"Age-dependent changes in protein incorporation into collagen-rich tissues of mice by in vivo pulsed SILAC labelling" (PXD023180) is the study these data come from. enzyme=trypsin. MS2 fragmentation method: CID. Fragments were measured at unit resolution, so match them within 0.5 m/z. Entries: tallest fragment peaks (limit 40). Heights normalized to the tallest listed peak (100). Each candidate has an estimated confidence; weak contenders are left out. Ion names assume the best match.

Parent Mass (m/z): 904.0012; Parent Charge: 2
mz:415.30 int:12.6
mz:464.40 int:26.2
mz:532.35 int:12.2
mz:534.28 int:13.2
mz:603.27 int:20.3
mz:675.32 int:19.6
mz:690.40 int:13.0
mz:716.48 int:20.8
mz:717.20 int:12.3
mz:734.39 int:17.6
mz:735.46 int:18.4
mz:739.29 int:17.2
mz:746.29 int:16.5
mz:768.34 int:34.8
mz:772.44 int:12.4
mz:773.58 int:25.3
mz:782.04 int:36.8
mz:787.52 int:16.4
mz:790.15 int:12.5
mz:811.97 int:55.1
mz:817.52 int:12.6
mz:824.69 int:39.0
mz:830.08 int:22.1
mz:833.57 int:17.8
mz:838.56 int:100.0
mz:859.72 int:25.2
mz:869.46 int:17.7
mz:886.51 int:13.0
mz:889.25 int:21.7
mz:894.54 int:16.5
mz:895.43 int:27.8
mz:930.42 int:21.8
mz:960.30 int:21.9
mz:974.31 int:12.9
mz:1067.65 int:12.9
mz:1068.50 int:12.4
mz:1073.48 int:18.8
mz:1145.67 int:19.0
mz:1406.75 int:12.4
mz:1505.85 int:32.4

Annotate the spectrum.
* 415.30 = y4
* 734.39 = y7 +ANK(+6)
* 833.57 = y8 +V
* 811.97 = y15++
* 675.32 = b6
* 746.29 = b7 +A
* 974.31 = b9 +LD
* 1073.48 = b10 +V
* 1505.85 = b14
* 782.04 = b15++ +G
* 716.48 = y7-H2O
* 532.35 = y5-NH3 or a5
* 838.56 = b16++ or y16-H2O++

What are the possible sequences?
LAPDYDALDVANK(+6)IGII
Estimated probability: 0.99

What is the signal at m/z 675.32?
The peak at m/z 675.32 belongs to b6, i.e. the first 6 residues (LAPDYD), charge 1+.

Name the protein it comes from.
Large ribosomal subunit protein uL23 (Rpl23a, P62751), residues 140 to 156.

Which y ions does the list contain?
y4, y7, y8 and y15.

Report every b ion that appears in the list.
b6, b7, b9, b10, b14 and b15.